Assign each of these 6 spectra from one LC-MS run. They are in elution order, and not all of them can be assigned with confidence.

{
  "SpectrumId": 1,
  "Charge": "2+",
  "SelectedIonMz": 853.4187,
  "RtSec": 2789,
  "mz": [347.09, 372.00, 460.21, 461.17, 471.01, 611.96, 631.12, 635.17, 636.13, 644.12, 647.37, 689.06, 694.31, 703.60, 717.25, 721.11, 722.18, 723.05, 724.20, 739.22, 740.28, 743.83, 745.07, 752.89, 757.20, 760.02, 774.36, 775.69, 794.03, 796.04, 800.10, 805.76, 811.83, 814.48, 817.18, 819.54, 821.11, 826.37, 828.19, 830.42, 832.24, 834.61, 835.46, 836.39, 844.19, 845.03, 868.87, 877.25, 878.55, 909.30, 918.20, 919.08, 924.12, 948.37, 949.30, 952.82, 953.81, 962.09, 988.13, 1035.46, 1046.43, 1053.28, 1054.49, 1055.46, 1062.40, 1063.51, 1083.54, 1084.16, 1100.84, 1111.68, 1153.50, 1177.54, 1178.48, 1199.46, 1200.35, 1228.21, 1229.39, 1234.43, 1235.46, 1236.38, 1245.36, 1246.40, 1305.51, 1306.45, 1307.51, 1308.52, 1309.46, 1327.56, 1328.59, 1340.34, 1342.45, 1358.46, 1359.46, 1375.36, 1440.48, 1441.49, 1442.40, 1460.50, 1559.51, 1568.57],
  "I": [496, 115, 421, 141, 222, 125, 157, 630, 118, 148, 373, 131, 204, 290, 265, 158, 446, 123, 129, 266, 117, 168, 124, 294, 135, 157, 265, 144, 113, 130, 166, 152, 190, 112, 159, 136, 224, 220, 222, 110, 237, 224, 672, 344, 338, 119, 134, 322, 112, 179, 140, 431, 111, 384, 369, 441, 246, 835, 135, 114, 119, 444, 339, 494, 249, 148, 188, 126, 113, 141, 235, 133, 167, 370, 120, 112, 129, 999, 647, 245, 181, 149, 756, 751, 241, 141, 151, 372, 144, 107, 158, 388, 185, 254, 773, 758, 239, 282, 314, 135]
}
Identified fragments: -
Best hit: not identified
Measured neutral mass: 1704.823 Da

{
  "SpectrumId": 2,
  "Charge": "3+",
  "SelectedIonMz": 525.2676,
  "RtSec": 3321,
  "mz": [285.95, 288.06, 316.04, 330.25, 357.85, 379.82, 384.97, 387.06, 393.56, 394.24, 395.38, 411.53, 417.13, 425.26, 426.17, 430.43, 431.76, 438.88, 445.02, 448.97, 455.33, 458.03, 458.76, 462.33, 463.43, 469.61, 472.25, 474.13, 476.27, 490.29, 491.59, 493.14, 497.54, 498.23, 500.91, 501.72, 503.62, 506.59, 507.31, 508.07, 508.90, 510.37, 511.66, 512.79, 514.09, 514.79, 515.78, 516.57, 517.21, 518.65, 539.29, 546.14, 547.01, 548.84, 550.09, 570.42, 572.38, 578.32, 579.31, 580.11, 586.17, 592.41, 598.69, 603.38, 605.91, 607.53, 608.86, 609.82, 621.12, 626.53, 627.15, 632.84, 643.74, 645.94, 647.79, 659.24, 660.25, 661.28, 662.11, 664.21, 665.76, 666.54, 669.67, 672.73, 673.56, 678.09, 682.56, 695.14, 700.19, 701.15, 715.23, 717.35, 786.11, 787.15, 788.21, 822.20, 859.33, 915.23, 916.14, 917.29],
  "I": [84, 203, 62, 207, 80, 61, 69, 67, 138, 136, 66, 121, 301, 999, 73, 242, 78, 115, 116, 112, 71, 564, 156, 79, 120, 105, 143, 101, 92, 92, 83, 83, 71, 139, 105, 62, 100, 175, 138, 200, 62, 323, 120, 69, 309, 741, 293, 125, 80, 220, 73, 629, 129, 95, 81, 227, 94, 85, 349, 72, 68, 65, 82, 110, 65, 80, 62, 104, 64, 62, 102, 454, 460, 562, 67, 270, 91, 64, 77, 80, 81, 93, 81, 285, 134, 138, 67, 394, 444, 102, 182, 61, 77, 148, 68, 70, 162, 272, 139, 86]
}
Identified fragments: 514.79 = b9^2, 546.14 = y4, 458.03 = b8^2, 643.74 = b11^2, 700.19 = b12^2, 579.31 = b10^2, 417.13 = y3, 915.23 = b8, 659.24 = y5, 288.06 = y2, 715.23 = b6, 859.33 = y7, 916.14 = b8 isotope, 393.56 = b7^2, 547.01 = y4 isotope, 660.25 = y5 isotope, 586.17 = b5
Best hit: RANLMQ[Deamidated]AEIEELR, probability 75%; RAN[Deamidated]LMQAEIEELR, probability 10%
Measured neutral mass: 1572.781 Da

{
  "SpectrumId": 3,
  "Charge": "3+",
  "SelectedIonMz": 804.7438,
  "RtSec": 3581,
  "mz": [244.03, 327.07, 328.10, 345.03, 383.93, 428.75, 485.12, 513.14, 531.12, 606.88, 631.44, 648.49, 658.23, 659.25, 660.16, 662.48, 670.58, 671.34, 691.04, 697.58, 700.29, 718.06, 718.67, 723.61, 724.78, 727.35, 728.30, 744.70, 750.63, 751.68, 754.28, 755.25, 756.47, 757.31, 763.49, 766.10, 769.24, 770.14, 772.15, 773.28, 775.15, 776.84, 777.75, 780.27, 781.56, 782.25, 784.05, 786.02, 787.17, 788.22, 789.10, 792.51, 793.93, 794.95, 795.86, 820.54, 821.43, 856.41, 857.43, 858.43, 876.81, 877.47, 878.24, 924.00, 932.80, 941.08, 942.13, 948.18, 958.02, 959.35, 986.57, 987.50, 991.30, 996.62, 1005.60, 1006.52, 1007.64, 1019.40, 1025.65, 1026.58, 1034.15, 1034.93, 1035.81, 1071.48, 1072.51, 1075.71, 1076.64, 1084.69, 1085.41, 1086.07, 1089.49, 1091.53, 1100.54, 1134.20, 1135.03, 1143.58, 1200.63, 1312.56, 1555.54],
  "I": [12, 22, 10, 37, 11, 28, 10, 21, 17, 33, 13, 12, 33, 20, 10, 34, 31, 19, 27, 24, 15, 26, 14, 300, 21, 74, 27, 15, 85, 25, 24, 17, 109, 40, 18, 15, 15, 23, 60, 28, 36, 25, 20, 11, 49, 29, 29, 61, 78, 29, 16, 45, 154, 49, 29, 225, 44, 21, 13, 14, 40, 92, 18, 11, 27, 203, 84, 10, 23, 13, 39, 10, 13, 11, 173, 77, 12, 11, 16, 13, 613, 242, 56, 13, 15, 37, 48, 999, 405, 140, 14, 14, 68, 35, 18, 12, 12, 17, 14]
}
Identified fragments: 1084.69 = y19^2, 1034.15 = y18^2, 723.61 = y19^3, 820.54 = y14^2, 941.08 = y16^2, 1005.60 = y17^2, 756.47 = y20^3, 750.63 = y20-H2O^3, 727.35 = y13^2, 345.03 = b4, 1134.20 = y20^2, 606.88 = y11^2, 658.23 = y6, 428.75 = y8^2, 754.28 = b8-H2O, 327.07 = b4-H2O, 856.41 = y8, 513.14 = b6-H2O, 857.43 = y8 isotope
Best hit: SGVTGEQIWLQINEPTPNDKGK via the M+1 peak, probability 90%
Measured neutral mass: 2411.210 Da (M+1 peak)

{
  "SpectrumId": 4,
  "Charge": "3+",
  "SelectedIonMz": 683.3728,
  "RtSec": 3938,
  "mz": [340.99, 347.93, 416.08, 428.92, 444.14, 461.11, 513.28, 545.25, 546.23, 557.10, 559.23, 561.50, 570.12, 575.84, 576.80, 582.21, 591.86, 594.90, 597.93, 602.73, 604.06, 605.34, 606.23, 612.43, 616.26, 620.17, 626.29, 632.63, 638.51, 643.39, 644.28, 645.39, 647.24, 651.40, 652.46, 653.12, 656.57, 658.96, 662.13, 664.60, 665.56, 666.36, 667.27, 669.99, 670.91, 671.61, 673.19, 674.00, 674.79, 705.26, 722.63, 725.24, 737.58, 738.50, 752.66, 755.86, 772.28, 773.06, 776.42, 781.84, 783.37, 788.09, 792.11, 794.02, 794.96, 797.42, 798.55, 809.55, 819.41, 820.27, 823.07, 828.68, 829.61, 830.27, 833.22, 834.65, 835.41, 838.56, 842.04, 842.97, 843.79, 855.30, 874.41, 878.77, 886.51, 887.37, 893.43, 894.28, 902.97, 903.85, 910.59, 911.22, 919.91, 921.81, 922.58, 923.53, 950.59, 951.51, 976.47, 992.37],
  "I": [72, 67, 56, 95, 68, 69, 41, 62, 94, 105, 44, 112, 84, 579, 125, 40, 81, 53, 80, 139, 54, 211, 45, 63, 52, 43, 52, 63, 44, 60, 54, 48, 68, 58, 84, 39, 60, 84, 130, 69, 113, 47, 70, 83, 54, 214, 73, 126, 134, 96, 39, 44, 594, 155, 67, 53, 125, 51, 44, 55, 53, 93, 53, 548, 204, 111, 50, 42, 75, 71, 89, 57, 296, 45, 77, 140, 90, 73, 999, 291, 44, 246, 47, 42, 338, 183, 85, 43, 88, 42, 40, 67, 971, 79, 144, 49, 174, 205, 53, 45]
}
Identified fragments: 842.04 = b18-H2O^2, 737.58 = y15^2, 794.02 = y16^2, 886.51 = y18^2 or b19^2, 829.61 = y17^2, 834.65 = y8, 652.46 = y13^2
Best hit: FGANAILGVSLAVC[Carbamidomethyl]KAGAAEK via the M+1 peak, probability 90%
Measured neutral mass: 2047.097 Da (M+1 peak)

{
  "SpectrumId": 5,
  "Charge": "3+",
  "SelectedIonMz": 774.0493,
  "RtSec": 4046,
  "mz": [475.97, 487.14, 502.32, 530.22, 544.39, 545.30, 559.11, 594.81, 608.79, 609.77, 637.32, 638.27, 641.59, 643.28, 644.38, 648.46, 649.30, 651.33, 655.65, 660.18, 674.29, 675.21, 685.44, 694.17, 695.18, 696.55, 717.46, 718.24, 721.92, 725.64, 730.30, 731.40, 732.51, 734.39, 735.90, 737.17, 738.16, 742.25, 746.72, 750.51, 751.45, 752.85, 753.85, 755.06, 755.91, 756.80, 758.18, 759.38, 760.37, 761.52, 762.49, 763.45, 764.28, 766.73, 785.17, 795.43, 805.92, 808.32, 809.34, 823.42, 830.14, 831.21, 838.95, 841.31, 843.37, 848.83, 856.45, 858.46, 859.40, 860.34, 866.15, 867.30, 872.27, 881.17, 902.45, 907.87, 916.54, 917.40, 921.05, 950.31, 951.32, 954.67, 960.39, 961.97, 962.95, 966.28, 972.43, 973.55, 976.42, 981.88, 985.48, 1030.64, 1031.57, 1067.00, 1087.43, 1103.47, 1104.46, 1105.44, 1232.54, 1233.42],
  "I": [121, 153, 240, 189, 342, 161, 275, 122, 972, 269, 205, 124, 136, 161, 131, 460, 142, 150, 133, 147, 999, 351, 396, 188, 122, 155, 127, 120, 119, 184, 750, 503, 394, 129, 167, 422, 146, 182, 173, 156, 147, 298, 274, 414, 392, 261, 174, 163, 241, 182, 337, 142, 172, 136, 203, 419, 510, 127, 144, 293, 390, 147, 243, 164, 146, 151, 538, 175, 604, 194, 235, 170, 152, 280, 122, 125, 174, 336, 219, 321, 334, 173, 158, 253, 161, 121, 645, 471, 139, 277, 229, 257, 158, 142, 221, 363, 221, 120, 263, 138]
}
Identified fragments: 674.29 = b11^2, 608.79 = b10^2, 730.30 = y7, 972.43 = y9, 859.40 = y8, 795.43 = b13^2, 685.44 = y12^2, 1103.47 = y10, 544.39 = b9^2, 917.40 = b16^2, 950.31 = b8, 823.42 = y14^2, 559.11 = b5, 1232.54 = y11, 838.95 = b14^2, 1087.43 = b9 or b19^2, 1104.46 = y10 isotope, 860.34 = y8 isotope, 643.28 = y6, 487.14 = y4, 1233.42 = y11 isotope
Best hit: TREGN[Deamidated]DLYHEMIESGVINLK via the M+1 peak, probability 90%
Measured neutral mass: 2319.126 Da (M+1 peak)

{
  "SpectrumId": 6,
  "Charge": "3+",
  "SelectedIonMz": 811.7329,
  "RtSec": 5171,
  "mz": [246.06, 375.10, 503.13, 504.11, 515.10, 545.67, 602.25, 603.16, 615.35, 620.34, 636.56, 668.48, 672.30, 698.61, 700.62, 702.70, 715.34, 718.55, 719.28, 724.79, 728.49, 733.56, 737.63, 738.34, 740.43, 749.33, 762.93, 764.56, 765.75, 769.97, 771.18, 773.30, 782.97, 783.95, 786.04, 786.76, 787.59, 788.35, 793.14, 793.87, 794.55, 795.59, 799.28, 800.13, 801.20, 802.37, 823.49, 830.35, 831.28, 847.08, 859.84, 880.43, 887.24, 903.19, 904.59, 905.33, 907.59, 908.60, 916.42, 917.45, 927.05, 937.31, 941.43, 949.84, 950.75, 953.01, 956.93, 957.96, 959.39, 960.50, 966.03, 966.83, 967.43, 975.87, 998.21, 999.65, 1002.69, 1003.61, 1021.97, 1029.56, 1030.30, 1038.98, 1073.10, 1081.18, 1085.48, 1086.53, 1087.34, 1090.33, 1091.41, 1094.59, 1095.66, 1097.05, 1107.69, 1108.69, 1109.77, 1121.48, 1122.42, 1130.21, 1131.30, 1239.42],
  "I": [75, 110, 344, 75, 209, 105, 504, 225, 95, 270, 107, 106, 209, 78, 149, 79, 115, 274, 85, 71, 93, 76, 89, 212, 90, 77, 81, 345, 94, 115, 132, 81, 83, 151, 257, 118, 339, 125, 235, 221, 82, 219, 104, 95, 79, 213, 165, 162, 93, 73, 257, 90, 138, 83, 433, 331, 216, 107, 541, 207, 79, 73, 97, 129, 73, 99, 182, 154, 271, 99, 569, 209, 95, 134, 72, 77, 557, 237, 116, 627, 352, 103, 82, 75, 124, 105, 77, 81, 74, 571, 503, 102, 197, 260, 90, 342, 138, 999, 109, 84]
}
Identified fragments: 1130.21 = b20^2, 1029.56 = b9, 1094.59 = b19^2, 966.03 = b17^2, 916.42 = b8 or b16^2, 602.25 = y5, 1030.30 = b18^2, 503.13 = y4, 787.59 = b7, 959.39 = y8, 859.84 = b15^2, 603.16 = y5 isotope, 802.37 = b14^2, 672.30 = b12^2 or a6, 830.35 = y7, 715.34 = y6, 375.10 = y3, 960.50 = y8 isotope, 941.43 = y8-H2O, 831.28 = y7 isotope, 1090.33 = y9, 702.70 = y12^2, 246.06 = y2, 504.11 = y4 isotope
Best hit: KLETDISQ[Deamidated]IQGEMEDIVQEAR, probability 70%
Measured neutral mass: 2432.177 Da

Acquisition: Cleaved with trypsin. Fragmentation type: CID. Fragment masses are of low resolution, good to about 0.5 m/z.